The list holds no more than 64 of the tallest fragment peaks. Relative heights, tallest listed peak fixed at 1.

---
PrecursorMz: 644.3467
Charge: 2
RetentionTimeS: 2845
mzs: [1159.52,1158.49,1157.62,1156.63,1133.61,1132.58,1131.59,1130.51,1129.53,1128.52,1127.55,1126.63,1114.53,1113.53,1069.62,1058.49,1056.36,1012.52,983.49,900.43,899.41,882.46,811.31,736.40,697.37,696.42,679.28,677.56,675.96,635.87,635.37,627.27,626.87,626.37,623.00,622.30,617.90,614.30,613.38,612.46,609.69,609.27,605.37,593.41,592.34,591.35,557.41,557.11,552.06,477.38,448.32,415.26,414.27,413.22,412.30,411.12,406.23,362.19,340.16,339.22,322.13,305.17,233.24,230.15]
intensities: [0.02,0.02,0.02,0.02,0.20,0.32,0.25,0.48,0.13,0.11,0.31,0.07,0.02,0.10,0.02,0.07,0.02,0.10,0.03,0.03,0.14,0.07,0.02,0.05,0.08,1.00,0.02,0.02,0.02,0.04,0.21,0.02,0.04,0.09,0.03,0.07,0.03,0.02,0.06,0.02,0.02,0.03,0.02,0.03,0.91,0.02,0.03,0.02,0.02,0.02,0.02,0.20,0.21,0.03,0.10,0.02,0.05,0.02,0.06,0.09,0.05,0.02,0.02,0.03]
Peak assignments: 609.27 y5 | 696.42 y6 | 811.31 y7 | 882.46 y8 | 406.23 b1 | 477.38 b2 | 592.34 b3 | 736.40 b5 | 899.41 b6 | 1012.52 b7 | 1113.53 b8 | 591.35 y5-H2O | 635.37 precursor-H2O++ | 593.41 b3 isotope | 697.37 y6 isotope | 900.43 b6 isotope | 1114.53 b8 isotope
Rank 1: (+304.21)-TADSGYLTR
Match confidence: near certain, 99%
Monoisotopic mass: 1286.6791 Da
Mass error: -0.2 ppm
Backbone bonds with an ion: 8 of 8
Protein match: DNA-directed RNA polymerase subunit beta' (rpoC, A0ABY3WDV2)
Protein positions: 867-875
Taxon: Streptomyces formicae
Order not fixed by the main ion series: none

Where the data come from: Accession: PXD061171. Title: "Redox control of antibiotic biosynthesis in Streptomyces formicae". Sample: Streptomyces formicae. Conditions of this sample: material: whole-cell biomass; medium: SFM agar; time: 5 days growth. For digestion, trypsin was used. The measurements used Orbitrap Eclipse as the mass spectrometer and CID for fragmentation. The fragment scans are low resolution (about ±0.5 m/z).